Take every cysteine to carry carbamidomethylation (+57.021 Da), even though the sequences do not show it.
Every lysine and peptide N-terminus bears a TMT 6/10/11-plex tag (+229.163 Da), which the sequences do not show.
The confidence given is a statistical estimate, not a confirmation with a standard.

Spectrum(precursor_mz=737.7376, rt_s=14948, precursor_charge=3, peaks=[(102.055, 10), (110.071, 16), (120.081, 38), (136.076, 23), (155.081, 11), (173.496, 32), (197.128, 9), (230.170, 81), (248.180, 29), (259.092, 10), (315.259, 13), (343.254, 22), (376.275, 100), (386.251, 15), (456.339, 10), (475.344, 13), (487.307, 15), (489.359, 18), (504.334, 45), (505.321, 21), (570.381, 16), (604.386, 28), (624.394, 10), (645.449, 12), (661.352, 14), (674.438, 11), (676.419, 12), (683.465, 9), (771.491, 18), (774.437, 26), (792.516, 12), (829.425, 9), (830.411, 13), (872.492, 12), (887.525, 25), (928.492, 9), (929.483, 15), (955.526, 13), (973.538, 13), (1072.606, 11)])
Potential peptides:
1. VSLLDDTVFECVVEK (prob. 0.90)
PTMs: only the fixed ones; Monoisotopic mass: 2210.1910 Da; Neutral mass: 2210.191 Da; Stretches of unproven order: V1-D6, F9-V12
Fragment ions: y1+ at 376.275, whole tag at 230.170, Imm-F at 120.081, y3+ at 604.386, y2+ at 505.321, y2-H2O+ at 487.307, y9-H2O++ at 661.352, b7+ at 973.538, b7-H2O+ at 955.526, b6+ at 872.492, b8+ at 1072.606, Imm-E at 102.055

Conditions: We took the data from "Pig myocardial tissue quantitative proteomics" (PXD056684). Species sampled: Sus scrofa domesticus. Sample conditions: strain: Large White; material: myocardial tissue. The protease used was trypsin. Spectra from Orbitrap Fusion, fragmentation method HCD.